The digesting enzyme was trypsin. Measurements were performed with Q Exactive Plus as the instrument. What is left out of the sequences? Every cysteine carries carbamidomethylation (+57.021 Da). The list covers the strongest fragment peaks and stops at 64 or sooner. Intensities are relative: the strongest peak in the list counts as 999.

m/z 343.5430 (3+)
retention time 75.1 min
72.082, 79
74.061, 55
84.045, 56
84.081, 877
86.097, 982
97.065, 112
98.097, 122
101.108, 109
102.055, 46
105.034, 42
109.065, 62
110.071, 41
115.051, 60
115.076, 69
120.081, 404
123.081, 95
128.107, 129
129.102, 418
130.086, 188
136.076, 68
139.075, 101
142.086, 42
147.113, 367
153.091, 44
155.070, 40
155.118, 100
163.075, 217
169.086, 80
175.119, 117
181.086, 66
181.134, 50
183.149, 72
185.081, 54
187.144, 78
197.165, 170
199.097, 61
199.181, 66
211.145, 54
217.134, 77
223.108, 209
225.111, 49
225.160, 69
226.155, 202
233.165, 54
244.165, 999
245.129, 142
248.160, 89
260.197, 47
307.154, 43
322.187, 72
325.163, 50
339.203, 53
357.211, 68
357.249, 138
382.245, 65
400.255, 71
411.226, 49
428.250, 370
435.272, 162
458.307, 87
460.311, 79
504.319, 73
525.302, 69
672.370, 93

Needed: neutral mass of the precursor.
A neutral mass of 1027.607 Da follows from (m/z − 1.00728) × 3.

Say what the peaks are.
147.113 = y1 +K, 74.061 = y1^2+, 244.165 = y2 +P, 357.249 = y3 +I, 504.319 = y4 +F, 357.211 = b3 +KVE, 428.250 = b4 +A, 525.302 = b5 +P, 672.370 = b6 +F, 129.102 = y1-H2O, 130.086 = y1-NH3, 226.155 = y2-H2O, 211.145 = b2-NH3, 339.203 = b3-H2O, 411.226 = b4-NH3, 101.108 = a1, 400.255 = a4, 217.134 = int(PF-CO), 245.129 = int(PF), 72.082 = V immonium, 84.045 = E-H2O immonium, 84.081 = K-NH3 immonium, 86.097 = L/I immonium, 102.055 = E immonium, 120.081 = F immonium

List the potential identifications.
KVEAPFIPK
P(correct): 99%
Not ruled out: none in contention

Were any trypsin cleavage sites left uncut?
The number of missed sites is 1: after K1.

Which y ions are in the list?
y1, y2, y3 and y4.